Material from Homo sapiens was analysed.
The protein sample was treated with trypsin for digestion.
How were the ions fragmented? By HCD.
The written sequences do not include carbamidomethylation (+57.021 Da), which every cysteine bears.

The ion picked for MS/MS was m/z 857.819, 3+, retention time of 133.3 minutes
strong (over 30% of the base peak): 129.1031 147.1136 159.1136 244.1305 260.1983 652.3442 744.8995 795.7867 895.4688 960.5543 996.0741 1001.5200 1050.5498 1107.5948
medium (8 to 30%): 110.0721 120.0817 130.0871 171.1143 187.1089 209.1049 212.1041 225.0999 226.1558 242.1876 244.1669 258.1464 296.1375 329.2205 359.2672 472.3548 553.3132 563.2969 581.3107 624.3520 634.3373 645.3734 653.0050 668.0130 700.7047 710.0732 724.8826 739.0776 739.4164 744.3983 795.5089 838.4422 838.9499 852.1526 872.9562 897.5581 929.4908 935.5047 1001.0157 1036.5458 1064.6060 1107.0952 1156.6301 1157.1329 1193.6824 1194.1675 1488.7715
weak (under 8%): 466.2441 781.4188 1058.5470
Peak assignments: 147.1136 is y1, 260.1983 is y2, 359.2672 is y3, 472.3548 is y4, 960.5543 is y18^2, 996.0741 is y19^2, 1064.6060 is y20^2, 795.7867 is y23^3, 187.1089 is b2, 244.1305 is b3, 581.3107 is b6, 652.3442 is b7, 645.3734 is b13^2, 838.4422 is b17^2, 895.4688 is b18^2, 1001.0157 is b20^2, 1050.5498 is b21^2, 1107.0952 is b22^2, 1156.6301 is b23^2, 129.1031 is y1-H2O, 130.0871 is y1-NH3, 242.1876 is y2-H2O, 739.4164 is y14-H2O^2, 563.2969 is b6-H2O, 634.3373 is b7-H2O, 159.1136 is a2, 553.3132 is a6, 624.3520 is a7, 171.1143 is int. GL, 209.1049 is int. HA, 212.1041 is int. NP, 225.0999 is int. SH, 258.1464 is int. GLS, 296.1375 is int. SHA, 110.0721 is H immonium, 838.9499 is b17^2 isotope, 1001.5200 is b20^2 isotope, 1107.5948 is b22^2 isotope, 1157.1329 is b23^2 isotope
What it could be:
1. SVGLSHAPTLLGRPSSDNPNVLVLK | 99%
Modified residues: none
Explained intensity: 75%
Protein match: Solute carrier family 25 member 16 (SLC25A16, P16260)
Location: 215-239
Organism: Homo sapiens
Measured neutral mass: 2570.435 Da
Order taken from the database: S1-V2, L4-S5, P8-R13, P14-D17, P19-N20